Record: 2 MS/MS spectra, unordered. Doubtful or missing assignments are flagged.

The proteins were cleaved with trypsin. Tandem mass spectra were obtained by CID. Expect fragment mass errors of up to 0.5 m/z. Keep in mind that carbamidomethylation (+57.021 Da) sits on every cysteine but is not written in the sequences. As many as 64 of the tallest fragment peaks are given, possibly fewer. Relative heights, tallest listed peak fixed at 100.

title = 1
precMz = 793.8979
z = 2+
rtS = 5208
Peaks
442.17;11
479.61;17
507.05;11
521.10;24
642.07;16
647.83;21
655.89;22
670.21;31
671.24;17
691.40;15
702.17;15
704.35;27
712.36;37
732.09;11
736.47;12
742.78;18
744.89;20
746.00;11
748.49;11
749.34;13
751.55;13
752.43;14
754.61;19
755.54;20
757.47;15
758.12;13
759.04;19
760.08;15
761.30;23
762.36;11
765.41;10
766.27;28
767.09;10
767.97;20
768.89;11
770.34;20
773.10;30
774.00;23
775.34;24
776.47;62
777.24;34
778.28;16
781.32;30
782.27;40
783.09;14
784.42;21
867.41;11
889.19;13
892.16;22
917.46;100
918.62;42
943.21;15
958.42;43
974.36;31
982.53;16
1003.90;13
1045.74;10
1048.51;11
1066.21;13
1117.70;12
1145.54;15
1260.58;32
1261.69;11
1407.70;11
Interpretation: YYDDLPLWGFIGK (0.55); alternatively YYDDLPLWGFLGK (0.25); alternatively YYDDLPIWGFIGK (0.10); alternatively YYDDLPIWGFLGK (0.10)
Peak labels under the best match: 521.10 [y5], 917.46 [y8], 1145.54 [y10], 1260.58 [y11], 712.36 [y12++], 442.17 [b3], 670.21 [b5], 749.34 [b6-H2O], 1048.51 [b8-H2O], 671.24 [b5 iso1], 918.62 [y8 iso1], 1261.69 [y11 iso1]

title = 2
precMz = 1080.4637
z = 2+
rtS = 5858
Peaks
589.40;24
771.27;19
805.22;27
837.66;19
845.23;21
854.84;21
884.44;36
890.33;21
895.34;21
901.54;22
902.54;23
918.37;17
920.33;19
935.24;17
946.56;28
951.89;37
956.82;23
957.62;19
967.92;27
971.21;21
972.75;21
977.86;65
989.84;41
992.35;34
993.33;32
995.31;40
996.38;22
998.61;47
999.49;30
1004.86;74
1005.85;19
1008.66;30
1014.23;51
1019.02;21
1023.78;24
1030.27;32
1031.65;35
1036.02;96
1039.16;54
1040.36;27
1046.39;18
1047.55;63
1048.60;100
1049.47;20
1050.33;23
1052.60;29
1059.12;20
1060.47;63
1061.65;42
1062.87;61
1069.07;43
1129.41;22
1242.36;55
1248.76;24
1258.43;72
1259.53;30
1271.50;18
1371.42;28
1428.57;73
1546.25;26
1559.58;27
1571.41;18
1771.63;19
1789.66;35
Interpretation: SGLIDDMGIEDMM(+15.99)M(+15.99)EALEK (0.55); alternatively SGLIDDMGIEDM(+15.99)M(+15.99)MEALEK (0.25); alternatively SGLIDDMGIEDM(+15.99)MM(+15.99)EALEK (0.20)
Peak labels under the best match: 589.40 [y5], 1129.41 [y9], 1258.43 [y10], 1371.42 [y11], 1428.57 [y12], 1559.58 [y13], 1789.66 [y15], 895.34 [y15++], 951.89 [y16++], 1008.66 [y17++], 902.54 [b9], 1771.63 [b16], 771.27 [b8-H2O], 1259.53 [y10 iso1]